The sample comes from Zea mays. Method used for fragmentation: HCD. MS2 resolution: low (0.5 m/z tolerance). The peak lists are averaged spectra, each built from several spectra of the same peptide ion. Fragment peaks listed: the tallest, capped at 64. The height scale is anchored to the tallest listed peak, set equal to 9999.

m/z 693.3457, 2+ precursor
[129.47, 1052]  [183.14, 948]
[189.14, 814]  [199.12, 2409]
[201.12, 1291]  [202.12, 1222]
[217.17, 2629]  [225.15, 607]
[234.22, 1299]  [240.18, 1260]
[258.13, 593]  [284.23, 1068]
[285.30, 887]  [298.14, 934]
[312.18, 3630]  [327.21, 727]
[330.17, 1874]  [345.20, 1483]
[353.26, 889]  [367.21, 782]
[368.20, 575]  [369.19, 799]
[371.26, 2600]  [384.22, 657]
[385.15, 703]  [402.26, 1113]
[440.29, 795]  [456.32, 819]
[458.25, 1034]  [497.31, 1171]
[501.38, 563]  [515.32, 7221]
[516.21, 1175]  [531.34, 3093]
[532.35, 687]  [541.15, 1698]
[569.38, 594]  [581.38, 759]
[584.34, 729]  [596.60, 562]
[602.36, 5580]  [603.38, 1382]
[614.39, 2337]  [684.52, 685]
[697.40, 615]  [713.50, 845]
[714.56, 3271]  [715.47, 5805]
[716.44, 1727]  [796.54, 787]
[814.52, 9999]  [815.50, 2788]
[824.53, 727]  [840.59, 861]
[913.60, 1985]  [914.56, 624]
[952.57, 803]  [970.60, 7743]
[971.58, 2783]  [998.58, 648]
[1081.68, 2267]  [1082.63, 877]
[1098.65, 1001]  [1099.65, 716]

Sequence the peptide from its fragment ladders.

The precursor sits at m/z 693.3457 with charge 2+, so the neutral mass is 1384.677 Da.

y ions in order from the C-terminus, measured from water plus a proton (19.018):
y2 234.22: +215.20 = possibly K/Q + S, or N + T (order not shown)
y3 371.26: +137.04 = H
y 531.34: +160.08 = possibly C + G (order not shown)
y 602.36: +71.02 = A
y 715.47: +113.11 = L/I
y 814.52: +99.05 = V
y 913.60: +99.08 = V
y 970.60: +57.00 = G
y 1098.65: +128.05 = K/Q
From the last y ion up to MH+: 287.03 = possibly M + R, or T + W (order not shown)

Together the steps give [287.03](K/Q)GVVLA[160.08]H[215.20], with each open stretch written as its mass. Read L as L or I.

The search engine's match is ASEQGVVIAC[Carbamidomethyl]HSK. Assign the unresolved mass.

ASE accounts for the 287.03 gap (calc. 287.112).
C[Carbamidomethyl] accounts for the 160.08 gap (calc. 160.031).
SK accounts for the 215.20 gap (calc. 215.127).
Its calculated mass is 1384.677 Da, and the precursor gives 1384.677.

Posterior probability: 99%
Identified fragments:
* 217.17 = y2-17
* 234.22 = y2
* 353.26 = y3-18
* 371.26 = y3
* 456.32 = b5-17
* 531.34 = y4
* 532.35 = y4 13C
* 584.34 = y5-18
* 602.36 = y5
* 603.38 = y5 13C
* 614.39 = y11^2
* 684.52 = prec-18^2
* 697.40 = y6-18
* 715.47 = y6
* 716.44 = y6 13C
* 796.54 = y7-18
* 814.52 = y7
* 815.50 = y7 13C
* 913.60 = y8
* 914.56 = y8 13C
* 952.57 = y9-18
* 970.60 = y9
* 971.58 = y9 13C
* 998.58 = b10-17
* 1098.65 = y10
* 1099.65 = y10 13C